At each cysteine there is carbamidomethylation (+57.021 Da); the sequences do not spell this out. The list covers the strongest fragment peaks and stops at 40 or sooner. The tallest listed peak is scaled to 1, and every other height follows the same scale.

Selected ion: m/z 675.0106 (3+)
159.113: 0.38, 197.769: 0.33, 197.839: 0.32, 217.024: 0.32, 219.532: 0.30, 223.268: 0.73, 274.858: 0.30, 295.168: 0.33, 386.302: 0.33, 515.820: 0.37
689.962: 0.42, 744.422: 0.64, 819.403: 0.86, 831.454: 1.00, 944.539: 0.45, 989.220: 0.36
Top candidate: GRDLVYDMELSLEDVLR, probability 90%
Modified residues: none
Bonds covered: 4 of 16
From protein: Chaperone protein DnaJ (dnaJ-2, A0A060HJC0)
Location: 129-145
Species: Nitrososphaera viennensis
Order taken from the database: G1-D7, M8-E9, L12-R17
Assigned peaks: 831.454 y7 | 819.403 b7 | 744.422 y6 | 944.539 y8

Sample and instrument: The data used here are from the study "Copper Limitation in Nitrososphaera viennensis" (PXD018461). Species sampled: Nitrososphaera viennensis EN76. Conditions of this sample: strain: EN76; material: cells; treatment: copper limitation (TETA chelator); time: 13 days; extract: TRIzol protein extract. The digesting enzyme was trypsin. Instrument | Q Exactive Plus. Charge deconvolution was applied to those fragments whose charge was readable.